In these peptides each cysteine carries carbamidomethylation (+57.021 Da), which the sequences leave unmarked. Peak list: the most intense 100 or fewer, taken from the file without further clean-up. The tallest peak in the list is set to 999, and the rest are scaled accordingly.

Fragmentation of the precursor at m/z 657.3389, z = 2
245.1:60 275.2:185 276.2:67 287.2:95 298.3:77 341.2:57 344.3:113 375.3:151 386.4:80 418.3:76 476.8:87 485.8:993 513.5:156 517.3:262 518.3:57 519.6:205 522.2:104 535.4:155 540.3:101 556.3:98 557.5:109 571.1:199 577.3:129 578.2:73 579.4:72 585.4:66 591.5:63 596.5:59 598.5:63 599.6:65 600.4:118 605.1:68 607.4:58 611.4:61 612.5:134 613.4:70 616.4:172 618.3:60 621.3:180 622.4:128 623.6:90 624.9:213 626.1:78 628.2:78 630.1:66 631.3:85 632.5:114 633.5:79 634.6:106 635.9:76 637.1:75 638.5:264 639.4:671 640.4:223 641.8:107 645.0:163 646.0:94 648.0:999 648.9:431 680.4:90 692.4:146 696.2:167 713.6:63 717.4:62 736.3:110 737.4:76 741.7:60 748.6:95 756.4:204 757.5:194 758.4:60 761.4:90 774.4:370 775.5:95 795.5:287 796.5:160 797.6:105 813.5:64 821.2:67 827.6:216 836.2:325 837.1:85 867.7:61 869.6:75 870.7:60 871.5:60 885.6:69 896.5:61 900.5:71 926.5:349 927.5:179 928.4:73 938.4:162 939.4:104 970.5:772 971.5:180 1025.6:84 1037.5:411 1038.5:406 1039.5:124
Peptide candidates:
1. EDVPVGTVVENR	99%
Modified residues: none; Chemical formula: C55H92N16O21; Mass error: +0.7 ppm; Share of listed intensity explained: 32%; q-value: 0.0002; Protein: Protocadherin Fat 4 (CGI_10011029, K1QB61); Protein's organism: Magallana gigas
Peak identities: b2+ (245.1); b3+ (344.3); y3+ (418.3); y9++ (485.8); y4+ (517.3); y4+ isotope (518.3); b5-H2O+ (522.2); y10++ (535.4); b5+ (540.3); y5+ (616.4); precursor-H2O++ (648.0); b7-H2O+ (680.4); y6+ (717.4); y7-H2O+ (756.4); y7+ (774.4); y7+ isotope (775.5); b9+ (896.5); y9+ (970.5); y9+ isotope (971.5); b10+ (1025.6)

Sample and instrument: Sampled organism(s): Magallana gigas. Sample details: material: gill mitochondria; extract: phosphoprotein-enriched mitochondrial proteins. Cleavage enzyme: trypsin. Low-resolution MS/MS; allow 0.5 m/z on fragment masses.